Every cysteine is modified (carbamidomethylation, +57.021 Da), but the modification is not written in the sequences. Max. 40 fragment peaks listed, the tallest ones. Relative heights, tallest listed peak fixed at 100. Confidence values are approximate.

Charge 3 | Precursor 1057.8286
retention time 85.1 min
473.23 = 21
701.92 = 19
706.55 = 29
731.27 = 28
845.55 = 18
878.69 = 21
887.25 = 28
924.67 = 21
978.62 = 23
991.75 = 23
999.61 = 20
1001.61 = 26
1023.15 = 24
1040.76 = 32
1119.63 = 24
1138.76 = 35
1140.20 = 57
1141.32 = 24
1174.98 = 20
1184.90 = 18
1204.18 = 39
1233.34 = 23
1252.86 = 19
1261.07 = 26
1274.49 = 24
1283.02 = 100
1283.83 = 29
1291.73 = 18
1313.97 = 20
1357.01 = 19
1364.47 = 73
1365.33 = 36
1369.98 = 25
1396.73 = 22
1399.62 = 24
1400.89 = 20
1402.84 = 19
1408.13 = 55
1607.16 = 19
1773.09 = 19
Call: EDLSYGTQSDVIASVNAFNFWVTSHYAK plus a sodium ion in place of a proton (+21.982 Da), site not determined
Match confidence: 40%
Other possibilities: none
Fragment matches: y6 706.55, y19(3+) 731.27, b17(2+) 887.25, y8 991.75, y9 1138.76, y10 1252.86, y23(2+) 1283.02, y24(2+) 1364.47, y11 or y25-NH3(2+) 1399.62, y25(2+) 1408.13, b17 1773.09

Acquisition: Material from Trypanosoma brucei brucei TREU927 was analysed. Peptides were produced with trypsin as the protease. Acquisition instrument: LTQ Orbitrap Elite. MS2 resolution: low (0.5 m/z tolerance).